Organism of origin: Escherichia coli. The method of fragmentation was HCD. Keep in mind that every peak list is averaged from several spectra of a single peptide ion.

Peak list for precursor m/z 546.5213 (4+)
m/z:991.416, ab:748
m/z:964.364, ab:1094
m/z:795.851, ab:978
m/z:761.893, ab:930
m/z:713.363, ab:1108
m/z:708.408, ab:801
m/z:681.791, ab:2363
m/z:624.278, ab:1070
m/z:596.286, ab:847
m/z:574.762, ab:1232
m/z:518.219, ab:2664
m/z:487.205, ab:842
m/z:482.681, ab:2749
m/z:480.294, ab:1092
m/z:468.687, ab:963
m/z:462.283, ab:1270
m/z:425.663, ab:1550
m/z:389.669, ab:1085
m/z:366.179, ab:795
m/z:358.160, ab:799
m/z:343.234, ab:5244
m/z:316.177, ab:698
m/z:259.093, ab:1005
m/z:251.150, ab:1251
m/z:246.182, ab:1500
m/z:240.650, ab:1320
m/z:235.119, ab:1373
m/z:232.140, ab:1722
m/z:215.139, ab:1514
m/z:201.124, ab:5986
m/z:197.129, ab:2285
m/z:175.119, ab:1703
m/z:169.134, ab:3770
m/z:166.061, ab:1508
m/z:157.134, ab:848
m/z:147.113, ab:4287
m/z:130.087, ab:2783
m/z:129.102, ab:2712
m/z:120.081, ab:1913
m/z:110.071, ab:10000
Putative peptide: DLEEIPDNVIADLDIHPVK and a potassium ion in place of a proton (+37.956 Da), position not fixed by the fragments
How sure: fairly high, 90%
From protein: Lon protease (lon, P0A9M0); Location: 743-761
Ion assignments: immonium H 110.071; a2 201.124; y3 343.234; y1 147.113; PV-CO internal 169.134; y1-NH3 130.087; y1-H2O 129.102; PV internal 197.129; y4-NH3++ 232.140; y2 246.182; HP internal 235.119; y4++ 240.650; y4-H2O 462.283; IH internal 251.150; b8 964.364; y4 480.294; EE internal 259.093; b4 487.205; y6 708.408; b3 358.160; DIH internal 366.179